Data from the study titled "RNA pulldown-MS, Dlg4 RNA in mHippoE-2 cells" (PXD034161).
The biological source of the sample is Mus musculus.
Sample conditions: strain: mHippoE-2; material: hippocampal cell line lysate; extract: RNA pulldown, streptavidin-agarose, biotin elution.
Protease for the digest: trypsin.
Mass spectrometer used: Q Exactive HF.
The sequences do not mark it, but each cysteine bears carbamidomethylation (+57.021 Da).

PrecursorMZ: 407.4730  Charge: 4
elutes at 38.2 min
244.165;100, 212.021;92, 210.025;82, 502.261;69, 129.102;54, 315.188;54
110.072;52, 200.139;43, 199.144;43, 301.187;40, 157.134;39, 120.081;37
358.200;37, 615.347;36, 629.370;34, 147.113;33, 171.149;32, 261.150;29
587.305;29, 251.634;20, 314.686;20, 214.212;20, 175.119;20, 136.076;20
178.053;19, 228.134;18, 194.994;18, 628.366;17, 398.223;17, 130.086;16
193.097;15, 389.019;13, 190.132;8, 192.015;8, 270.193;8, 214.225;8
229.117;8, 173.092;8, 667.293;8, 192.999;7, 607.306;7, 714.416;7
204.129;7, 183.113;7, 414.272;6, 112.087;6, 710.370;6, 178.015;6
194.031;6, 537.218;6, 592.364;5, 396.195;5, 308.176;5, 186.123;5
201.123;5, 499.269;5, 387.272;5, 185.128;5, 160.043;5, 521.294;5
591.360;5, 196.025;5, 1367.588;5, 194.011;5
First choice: RIHNPLEHSELPGK
Reliability: 0.99
Other candidates: none found
Theoretical neutral mass: 1625.8638 Da
Precursor error: -0.5 ppm
Intensity explained: 20%
Bond coverage: 7 of 13
Taxon: Mus musculus
Residues the ladder does not order: R1-I2, P5-H8, S9-E10, P12-G13
Annotation:
- y1-H2O, 129.102
- imm H, 110.072
- y3, 301.187
- y1, 147.113
- b4^2, 261.150
- y1-NH3, 130.086
- b2, 270.193
- b10^2, 607.306
- b3^2, 204.129
- y4, 414.272
- imm R-NH3, 112.087
- y2-H2O, 186.123
- b8^2, 499.269
- b4, 521.294